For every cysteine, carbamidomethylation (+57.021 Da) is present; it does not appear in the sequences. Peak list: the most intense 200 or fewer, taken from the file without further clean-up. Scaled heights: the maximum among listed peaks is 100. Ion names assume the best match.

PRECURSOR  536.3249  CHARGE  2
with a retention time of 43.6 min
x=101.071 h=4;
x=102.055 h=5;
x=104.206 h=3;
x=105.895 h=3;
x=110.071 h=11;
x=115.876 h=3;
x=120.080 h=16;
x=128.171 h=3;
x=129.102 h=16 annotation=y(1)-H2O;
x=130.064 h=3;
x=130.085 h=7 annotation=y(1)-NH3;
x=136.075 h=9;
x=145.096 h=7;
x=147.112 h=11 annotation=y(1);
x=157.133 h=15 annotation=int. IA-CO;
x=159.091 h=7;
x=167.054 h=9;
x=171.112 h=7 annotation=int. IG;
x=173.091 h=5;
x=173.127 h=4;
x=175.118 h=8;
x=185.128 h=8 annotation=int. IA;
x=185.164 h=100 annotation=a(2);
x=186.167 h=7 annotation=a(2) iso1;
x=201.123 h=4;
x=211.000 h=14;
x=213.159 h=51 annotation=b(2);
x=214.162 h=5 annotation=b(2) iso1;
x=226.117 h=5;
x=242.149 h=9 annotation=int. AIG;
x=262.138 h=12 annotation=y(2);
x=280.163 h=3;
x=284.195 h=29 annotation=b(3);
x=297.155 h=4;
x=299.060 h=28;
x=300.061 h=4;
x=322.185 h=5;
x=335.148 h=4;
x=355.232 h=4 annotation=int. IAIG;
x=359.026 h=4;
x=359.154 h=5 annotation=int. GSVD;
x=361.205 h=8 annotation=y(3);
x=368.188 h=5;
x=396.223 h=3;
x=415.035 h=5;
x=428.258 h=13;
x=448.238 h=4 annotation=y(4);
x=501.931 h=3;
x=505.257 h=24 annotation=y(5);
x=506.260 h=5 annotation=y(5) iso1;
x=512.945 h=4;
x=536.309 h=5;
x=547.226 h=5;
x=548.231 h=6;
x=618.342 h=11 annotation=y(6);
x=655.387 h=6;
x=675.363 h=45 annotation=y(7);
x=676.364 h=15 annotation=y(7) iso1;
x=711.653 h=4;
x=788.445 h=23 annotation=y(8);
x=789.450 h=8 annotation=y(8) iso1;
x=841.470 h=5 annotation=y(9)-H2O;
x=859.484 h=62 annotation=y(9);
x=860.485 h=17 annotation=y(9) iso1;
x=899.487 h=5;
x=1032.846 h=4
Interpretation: VIAIGIGSVDK (high)
Modified residues: none; Molecular formula: C48H86N12O15; Monoisotopic mass: 1070.6336 Da; Error: +1.6 ppm; Explained intensity: 68%; Bonds covered: 9 of 10; Protein: Collagen alpha-5(IV) chain-like (LOC116303504, A0A6P8IPW2); Protein positions: 1101-1111; Measured neutral mass: 1070.635 Da; Order not fixed by the main ion series: V1-I2

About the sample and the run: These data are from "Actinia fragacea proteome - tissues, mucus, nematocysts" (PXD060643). This sample is of Actinia fragacea origin. Sample details: extract: SDT buffer protein extract, trypsin digest. Proteins were subjected to digestion with trypsin. Instrument = Q Exactive HF.